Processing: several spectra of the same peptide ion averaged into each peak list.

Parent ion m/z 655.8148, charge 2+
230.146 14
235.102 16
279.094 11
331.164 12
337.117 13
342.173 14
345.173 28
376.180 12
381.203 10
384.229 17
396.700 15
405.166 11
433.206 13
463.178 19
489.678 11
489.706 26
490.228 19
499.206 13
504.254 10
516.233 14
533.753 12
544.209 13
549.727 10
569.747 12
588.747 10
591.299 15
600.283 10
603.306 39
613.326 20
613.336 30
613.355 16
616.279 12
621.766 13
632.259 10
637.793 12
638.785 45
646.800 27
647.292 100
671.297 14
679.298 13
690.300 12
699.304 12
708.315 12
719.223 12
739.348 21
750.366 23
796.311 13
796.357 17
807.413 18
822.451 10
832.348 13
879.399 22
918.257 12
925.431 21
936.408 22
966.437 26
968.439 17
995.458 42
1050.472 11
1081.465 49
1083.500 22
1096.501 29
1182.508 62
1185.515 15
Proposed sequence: KTDSEFLDAER
Confidence in the match: 0.99
Modified residues: none; Chemical formula: C55H87N15O22; Calculated mass: 1309.6150 Da; Cleavages seen: 8 of 10
Matched peaks: {"b2": 230.146, "b3": 345.173, "int. FLD": 376.180, "y4": 490.228, "b5-17": 544.209, "y5": 603.306, "precursor-18(2+)": 646.800, "precursor-17(2+)": 647.292, "b6-18": 690.300, "b6": 708.315, "y6": 750.366, "y7": 879.399, "b8": 936.408, "y8": 966.437, "y9": 1081.465, "y10": 1182.508}

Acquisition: Biological source: Zea mays. Fragment ions were generated by CID.